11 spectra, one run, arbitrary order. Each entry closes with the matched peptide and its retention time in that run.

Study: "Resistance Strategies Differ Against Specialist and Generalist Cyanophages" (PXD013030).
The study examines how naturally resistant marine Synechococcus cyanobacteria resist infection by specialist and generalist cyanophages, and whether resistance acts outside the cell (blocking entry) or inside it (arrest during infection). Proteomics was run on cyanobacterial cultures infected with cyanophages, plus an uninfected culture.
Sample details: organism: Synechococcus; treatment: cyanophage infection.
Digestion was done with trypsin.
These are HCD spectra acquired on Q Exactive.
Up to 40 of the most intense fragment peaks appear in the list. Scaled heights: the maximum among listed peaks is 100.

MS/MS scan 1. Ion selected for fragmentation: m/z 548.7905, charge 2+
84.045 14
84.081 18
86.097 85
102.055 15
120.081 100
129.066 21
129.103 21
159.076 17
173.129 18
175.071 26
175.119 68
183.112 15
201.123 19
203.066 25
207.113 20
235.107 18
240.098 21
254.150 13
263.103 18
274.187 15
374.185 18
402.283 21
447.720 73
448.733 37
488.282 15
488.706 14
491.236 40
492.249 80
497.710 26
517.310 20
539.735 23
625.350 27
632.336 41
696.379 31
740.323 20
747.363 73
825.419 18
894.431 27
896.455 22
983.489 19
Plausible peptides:
- ISAEAHELAR (99%)
Identified fragments: 175.119 (y1+) | 488.282 (y4+) | 696.379 (y6+) | 825.419 (y7+) | 896.455 (y8+) | 448.733 (y8++) | 983.489 (y9+) | 492.249 (y9++) | 201.123 (b2+) | 183.112 (b2-H2O+) | 254.150 (b3-H2O+) | 173.129 (a2+) | 84.045 (immonium E-H2O) | 86.097 (immonium L/I) | 102.055 (immonium E)
RT (min): 57.9

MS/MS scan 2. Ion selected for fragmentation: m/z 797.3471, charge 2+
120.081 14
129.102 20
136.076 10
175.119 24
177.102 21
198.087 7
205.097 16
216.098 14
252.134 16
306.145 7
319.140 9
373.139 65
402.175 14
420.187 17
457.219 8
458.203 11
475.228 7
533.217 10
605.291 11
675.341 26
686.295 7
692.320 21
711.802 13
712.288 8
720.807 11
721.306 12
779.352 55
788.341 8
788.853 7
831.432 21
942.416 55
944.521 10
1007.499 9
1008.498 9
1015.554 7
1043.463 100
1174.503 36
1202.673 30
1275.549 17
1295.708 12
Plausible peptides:
- GFNTMTYSSSEVDR (99%)
Identified fragments: 175.119 (y1+) | 605.291 (y5+) | 692.320 (y6+) | 779.352 (y7+) | 942.416 (y8+) | 1043.463 (y9+) | 1174.503 (y10+) | 1275.549 (y11+) | 205.097 (b2+) | 319.140 (b3+) | 420.187 (b4+) | 686.295 (y12-H2O++) | 402.175 (b4-H2O+) | 533.217 (b5-H2O+) | 177.102 (a2+) | 788.341 (p-H2O++) | 198.087 (int NT-H2O) | 216.098 (int NT) | 120.081 (immonium F) | 136.076 (immonium Y)
RT (min): 113.3

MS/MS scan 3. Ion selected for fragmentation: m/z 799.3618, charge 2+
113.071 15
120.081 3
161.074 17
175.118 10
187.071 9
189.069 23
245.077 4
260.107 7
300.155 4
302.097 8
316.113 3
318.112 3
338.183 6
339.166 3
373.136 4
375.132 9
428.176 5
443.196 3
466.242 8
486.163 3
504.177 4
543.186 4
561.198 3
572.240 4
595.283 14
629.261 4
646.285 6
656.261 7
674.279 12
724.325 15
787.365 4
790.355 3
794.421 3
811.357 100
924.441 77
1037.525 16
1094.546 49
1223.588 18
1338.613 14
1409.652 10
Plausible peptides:
- GMADEGLISEEQYR (99%)
Identified fragments: 175.118 (y1+) | 338.183 (y2+) | 466.242 (y3+) | 595.283 (y4+) | 724.325 (y5+) | 811.357 (y6+) | 924.441 (y7+) | 1037.525 (y8+) | 1094.546 (y9+) | 1223.588 (y10+) | 1338.613 (y11+) | 1409.652 (y12+) | 189.069 (b2+) | 260.107 (b3+) | 375.132 (b4+) | 504.177 (b5+) | 561.198 (b6+) | 674.279 (b7+) | 787.365 (b8+) | 486.163 (b5-H2O+) | 543.186 (b6-H2O+) | 161.074 (a2+) | 646.285 (a7+) | 790.355 (p-H2O++) | 187.071 (int AD) | 245.077 (int DE) | 300.155 (int EGL) | 302.097 (int DEG) | 316.113 (int ADE) | 318.112 (int MAD) | 373.136 (int ADEG)
RT (min): 129.0

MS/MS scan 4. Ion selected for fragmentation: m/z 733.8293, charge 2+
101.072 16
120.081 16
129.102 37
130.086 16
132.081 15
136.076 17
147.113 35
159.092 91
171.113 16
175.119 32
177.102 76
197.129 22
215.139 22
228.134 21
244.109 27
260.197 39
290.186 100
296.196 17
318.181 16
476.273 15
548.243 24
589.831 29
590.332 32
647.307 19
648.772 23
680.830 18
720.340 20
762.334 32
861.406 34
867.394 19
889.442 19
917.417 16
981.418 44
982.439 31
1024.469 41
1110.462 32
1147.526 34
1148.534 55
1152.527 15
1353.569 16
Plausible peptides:
- IGWENM(+15.99)DETDLK (99%)
Identified fragments: 147.113 (y1+) | 260.197 (y2+) | 476.273 (y4+) | 720.340 (y6+) | 981.418 (y8+) | 1110.462 (y9+) | 648.772 (y10++) | 1353.569 (y11+) | 171.113 (b2+) | 129.102 (y1-H2O+) | 130.086 (y1-NH3+) | 917.417 (y8-CH4SO+) | 159.092 (immonium W)
RT (min): 120.5

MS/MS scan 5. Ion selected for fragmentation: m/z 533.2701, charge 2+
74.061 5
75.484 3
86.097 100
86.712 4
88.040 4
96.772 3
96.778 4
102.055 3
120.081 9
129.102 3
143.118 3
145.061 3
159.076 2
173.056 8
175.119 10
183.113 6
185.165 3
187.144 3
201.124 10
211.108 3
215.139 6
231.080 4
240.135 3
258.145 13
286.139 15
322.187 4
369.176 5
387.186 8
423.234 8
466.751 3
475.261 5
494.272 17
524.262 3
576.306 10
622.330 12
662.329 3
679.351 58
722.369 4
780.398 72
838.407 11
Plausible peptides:
- DGLTGQATFR (99%)
Identified fragments: 175.119 (y1+) | 322.187 (y2+) | 423.234 (y3+) | 494.272 (y4+) | 622.330 (y5+) | 679.351 (y6+) | 780.398 (y7+) | 173.056 (b2+) | 286.139 (b3+) | 387.186 (b4+) | 662.329 (y6-NH3+) | 466.751 (y9-H2O++) | 369.176 (b4-H2O+) | 88.040 (a1+) | 145.061 (a2+) | 258.145 (a3+) | 524.262 (p-H2O++) | 159.076 (int TG) | 187.144 (int LT-CO) | 215.139 (int LT) | 74.061 (immonium T) | 86.097 (immonium L/I) | 120.081 (immonium F)
RT (min): 96.0

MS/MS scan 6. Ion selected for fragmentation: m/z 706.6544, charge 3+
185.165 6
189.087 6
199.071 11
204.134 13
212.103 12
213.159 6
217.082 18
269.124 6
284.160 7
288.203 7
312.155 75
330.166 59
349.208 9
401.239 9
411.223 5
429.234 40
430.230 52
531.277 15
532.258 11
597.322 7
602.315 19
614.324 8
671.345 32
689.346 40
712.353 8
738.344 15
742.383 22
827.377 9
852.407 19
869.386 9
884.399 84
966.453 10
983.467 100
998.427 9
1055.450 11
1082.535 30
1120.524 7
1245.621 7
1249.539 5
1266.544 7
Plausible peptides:
- FPYTTQMEGPNYSATPEGK (99%)
Identified fragments: 204.134 (y2+) | 430.230 (y4+) | 531.277 (y5+) | 602.315 (y6+) | 689.346 (y7+) | 852.407 (y8+) | 966.453 (y9+) | 532.258 (y10++) | 1120.524 (y11+) | 738.344 (b6+) | 869.386 (b7+) | 998.427 (b8+) | 1055.450 (b9+) | 1266.544 (b11+) | 269.124 (int GPN)
Probable second peptide in the scan: DTLVVGDDTFTTK, 2+, precursor 706.35. Ions: 217.082 (b2+) | 330.166 (b3+) | 349.208 (y3+) | 429.234 (b4+) | 597.322 (y5+) | 712.353 (y6+) | 827.377 (y7+) | 884.399 (y8+) | 983.467 (y9+) | 1082.535 (y10+)
RT (min): 133.6

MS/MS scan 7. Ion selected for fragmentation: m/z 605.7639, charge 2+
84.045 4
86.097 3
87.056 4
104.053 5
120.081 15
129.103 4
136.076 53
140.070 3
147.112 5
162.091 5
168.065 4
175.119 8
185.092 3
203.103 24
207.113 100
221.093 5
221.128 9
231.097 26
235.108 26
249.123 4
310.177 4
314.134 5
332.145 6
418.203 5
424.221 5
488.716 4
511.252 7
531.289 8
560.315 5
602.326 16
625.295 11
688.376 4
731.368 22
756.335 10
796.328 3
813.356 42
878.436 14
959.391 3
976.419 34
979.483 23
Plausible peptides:
- SFYGMNSNYK (99%)
Identified fragments: 147.112 (y1+) | 310.177 (y2+) | 424.221 (y3+) | 511.252 (y4+) | 625.295 (y5+) | 756.335 (y6+) | 813.356 (y7+) | 976.419 (y8+) | 488.716 (y8++) | 235.108 (b2+) | 129.103 (y1-H2O+) | 796.328 (y7-NH3+) | 959.391 (y8-NH3+) | 207.113 (a2+) | 221.093 (int YG) | 87.056 (immonium N) | 104.053 (immonium M) | 120.081 (immonium F) | 136.076 (immonium Y)
Probable second peptide in the scan: TETFEALQDR, 2+, precursor 605.29. Ions: 175.119 (y1+) | 231.097 (b2+) | 332.145 (b3+) | 418.203 (y3+) | 531.289 (y4+) | 602.326 (y5+) | 731.368 (y6+) | 878.436 (y7+) | 979.483 (y8+)
RT (min): 106.4

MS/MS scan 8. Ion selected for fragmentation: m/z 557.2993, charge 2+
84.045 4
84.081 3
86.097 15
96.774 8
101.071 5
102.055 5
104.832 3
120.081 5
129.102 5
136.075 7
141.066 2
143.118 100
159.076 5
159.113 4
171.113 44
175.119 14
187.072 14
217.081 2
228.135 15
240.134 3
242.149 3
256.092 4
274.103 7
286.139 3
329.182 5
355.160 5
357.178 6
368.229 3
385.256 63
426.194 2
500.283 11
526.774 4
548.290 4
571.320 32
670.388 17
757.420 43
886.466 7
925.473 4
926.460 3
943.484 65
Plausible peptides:
- AVGESVADPLR (99%)
Identified fragments: 175.119 (y1+) | 385.256 (y3+) | 500.283 (y4+) | 571.320 (y5+) | 670.388 (y6+) | 757.420 (y7+) | 886.466 (y8+) | 943.484 (y9+) | 171.113 (b2+) | 228.135 (b3+) | 357.178 (b4+) | 368.229 (y3-NH3+) | 925.473 (y9-H2O+) | 926.460 (y9-NH3+) | 426.194 (b5-H2O+) | 143.118 (a2+) | 329.182 (a4+) | 548.290 (p-H2O++) | 159.076 (int GE-CO) | 187.072 (int GE) | 217.081 (int ES) | 256.092 (int GES-H2O) | 274.103 (int GES) | 286.139 (int VGE) | 84.045 (immonium E-H2O) | 86.097 (immonium L/I) | 102.055 (immonium E)
RT (min): 101.0

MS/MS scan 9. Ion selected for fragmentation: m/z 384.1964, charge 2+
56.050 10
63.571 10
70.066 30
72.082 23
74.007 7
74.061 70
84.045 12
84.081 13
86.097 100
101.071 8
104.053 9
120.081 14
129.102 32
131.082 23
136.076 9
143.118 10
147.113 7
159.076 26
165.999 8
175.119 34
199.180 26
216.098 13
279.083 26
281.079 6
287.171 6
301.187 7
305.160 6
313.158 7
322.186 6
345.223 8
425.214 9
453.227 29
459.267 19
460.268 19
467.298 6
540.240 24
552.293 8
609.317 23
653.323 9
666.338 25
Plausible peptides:
- TGGVMFR (99%)
Identified fragments: 175.119 (y1+) | 322.186 (y2+) | 453.227 (y3+) | 552.293 (y4+) | 609.317 (y5+) | 305.160 (y5++) | 666.338 (y6+) | 159.076 (b2+) | 216.098 (b3+) | 74.061 (a1+) | 131.082 (a2+) | 72.082 (immonium V) | 104.053 (immonium M) | 120.081 (immonium F)
RT (min): 76.3

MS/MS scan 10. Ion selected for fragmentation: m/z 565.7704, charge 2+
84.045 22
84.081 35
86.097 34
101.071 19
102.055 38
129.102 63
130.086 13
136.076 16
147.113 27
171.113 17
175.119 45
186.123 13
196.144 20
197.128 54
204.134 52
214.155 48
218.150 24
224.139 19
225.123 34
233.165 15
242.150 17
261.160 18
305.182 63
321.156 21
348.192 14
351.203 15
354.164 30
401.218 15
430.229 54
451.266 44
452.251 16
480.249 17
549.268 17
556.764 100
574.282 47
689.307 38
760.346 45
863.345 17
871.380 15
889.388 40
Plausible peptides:
- QLEADGSPEGK (99%)
Identified fragments: 147.113 (y1+) | 204.134 (y2+) | 430.229 (y4+) | 574.282 (y6+) | 689.307 (y7+) | 760.346 (y8+) | 889.388 (y9+) | 242.150 (b2+) | 129.102 (y1-H2O+) | 130.086 (y1-NH3+) | 186.123 (y2-H2O+) | 871.380 (y9-H2O+) | 224.139 (b2-H2O+) | 225.123 (b2-NH3+) | 354.164 (b3-NH3+) | 101.071 (a1+) | 214.155 (a2+) | 556.764 (p-H2O++) | 84.045 (immonium E-H2O) | 84.081 (immonium K-NH3) | 86.097 (immonium L/I) | 102.055 (immonium E)
RT (min): 50.3

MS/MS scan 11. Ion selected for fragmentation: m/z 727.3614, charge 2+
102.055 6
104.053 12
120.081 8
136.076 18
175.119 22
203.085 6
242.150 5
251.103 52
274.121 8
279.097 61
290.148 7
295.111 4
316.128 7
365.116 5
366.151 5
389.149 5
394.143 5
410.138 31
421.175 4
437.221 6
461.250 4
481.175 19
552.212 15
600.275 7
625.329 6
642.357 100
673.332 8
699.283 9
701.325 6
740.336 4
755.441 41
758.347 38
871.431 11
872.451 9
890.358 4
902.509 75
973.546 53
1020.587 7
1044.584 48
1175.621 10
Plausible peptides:
- DYMAAFLPQIER (99%)
Identified fragments: 175.119 (y1+) | 642.357 (y5+) | 755.441 (y6+) | 902.509 (y7+) | 973.546 (y8+) | 1044.584 (y9+) | 1175.621 (y10+) | 279.097 (b2+) | 410.138 (b3+) | 481.175 (b4+) | 552.212 (b5+) | 699.283 (b6+) | 625.329 (y5-NH3+) | 251.103 (a2+) | 203.085 (int MA) | 274.121 (int MAA) | 295.111 (int YM) | 366.151 (int YMA) | 102.055 (immonium E) | 104.053 (immonium M) | 120.081 (immonium F) | 136.076 (immonium Y)
Probable second peptide in the scan: AGISAGDC(+57.02)ASLSSEIGTYFDR, 3+, precursor 726.33. Ions: 242.150 (b3+) | 290.148 (y2+) | 600.275 (y4+) | 701.325 (y5+) | 758.347 (y6+) | 871.431 (y7+)
RT (min): 197.8